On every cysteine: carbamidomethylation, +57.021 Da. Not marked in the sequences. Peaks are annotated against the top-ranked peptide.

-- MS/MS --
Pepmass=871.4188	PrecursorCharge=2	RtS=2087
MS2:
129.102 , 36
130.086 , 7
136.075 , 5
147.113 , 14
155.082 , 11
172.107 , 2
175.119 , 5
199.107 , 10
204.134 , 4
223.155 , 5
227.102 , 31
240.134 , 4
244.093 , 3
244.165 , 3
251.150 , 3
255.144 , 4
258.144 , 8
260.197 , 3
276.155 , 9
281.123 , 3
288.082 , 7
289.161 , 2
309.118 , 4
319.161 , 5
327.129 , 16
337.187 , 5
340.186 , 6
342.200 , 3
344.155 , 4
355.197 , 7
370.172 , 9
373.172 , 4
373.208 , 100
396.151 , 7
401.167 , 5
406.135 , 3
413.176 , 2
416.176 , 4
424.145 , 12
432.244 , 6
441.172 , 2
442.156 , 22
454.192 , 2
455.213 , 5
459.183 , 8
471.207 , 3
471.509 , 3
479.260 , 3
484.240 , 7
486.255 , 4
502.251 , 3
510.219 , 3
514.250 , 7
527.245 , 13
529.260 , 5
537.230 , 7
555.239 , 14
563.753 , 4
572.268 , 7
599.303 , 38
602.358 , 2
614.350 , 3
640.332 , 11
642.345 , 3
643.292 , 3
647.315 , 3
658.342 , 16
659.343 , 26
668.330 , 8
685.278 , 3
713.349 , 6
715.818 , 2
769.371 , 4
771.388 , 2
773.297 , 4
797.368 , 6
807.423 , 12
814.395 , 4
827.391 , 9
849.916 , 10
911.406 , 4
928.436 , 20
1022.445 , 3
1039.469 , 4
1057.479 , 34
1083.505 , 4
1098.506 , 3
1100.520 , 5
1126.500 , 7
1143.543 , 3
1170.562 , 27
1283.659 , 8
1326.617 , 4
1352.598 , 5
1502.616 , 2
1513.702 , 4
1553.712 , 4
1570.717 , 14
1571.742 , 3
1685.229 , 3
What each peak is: y1-H2O 129.102, y1-NH3 130.086, y1 147.113, b1 172.107, int. PE-CO 199.107, int. PE 227.102, y2-H2O 258.144, y2 276.155, int. GDD 288.082, b3-NH3 327.129, int. DLL 342.200, b3 344.155, y3-H2O 355.197, y3 373.208, int. GDDL 401.167, b4-H2O 441.172, b4-NH3 442.156, b4 459.183, y4-H2O 484.240, y4 502.251, b5-NH3 555.239, b10-NH3++ 563.753, b5 572.268, y5 599.303, b6-NH3 668.330, y6 713.349, b7-NH3 797.368, b7 814.395, y7 827.391, y8-NH3 911.406, y8 928.436, y9-H2O 1039.469, y9 1057.479, b10-NH3 1126.500, y10 1170.562, y11 1283.659, b12-NH3 1352.598, y13 1513.702, y14 1570.717
Leading candidate: (carb)-KGDDLLETNNPEPEK
Confidence in the match: secure, 99%
Modifications: carbamylation on the N-terminus | Molecular formula: C72H116N20O30 | Explained intensity: 62% | Backbone bonds with an ion: 14 of 14 | From protein: Trimethylguanosine synthase (TGS1, Q96RS0) | Location: 558-572 | Observed mass: 1740.823 Da

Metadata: This sample is of Homo sapiens origin. Sample details: clinical group: histologically normal; time: adult; material: CD4+ T cells; extract: basic reversed-phase peptide fractionation; method: basic reversed-phase fractionation, LTQ Orbitrap Elite; fraction: 05. The proteins had been digested by trypsin. Fragmentation type: HCD.